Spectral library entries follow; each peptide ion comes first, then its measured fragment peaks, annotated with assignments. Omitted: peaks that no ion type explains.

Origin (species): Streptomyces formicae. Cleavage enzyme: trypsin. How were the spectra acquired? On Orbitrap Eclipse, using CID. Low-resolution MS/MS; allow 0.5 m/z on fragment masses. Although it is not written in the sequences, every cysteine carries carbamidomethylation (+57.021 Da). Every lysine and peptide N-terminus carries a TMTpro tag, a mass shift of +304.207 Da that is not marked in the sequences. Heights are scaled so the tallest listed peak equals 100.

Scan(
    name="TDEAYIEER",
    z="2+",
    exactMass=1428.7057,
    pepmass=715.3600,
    msms=[(304.15, 47, "y2"), (521.27, 64, "b2"), (650.40, 31, "b3"), (693.39, 22, "a4"), (703.43, 16, "b4-H2O"), (706.35, 66, "prec-H2O(2+)"), (721.33, 13, "b4"), (780.43, 28, "y6"), (884.43, 32, "b5"), (909.45, 75, "y7"), (910.39, 10, "y7 M+1"), (997.52, 38, "b6"), (1126.57, 100, "b7"), (1127.53, 10, "b7 M+1"), (1227.63, 13, "a8"), (1255.65, 42, "b8")]
)
Confidence in the match: 0.99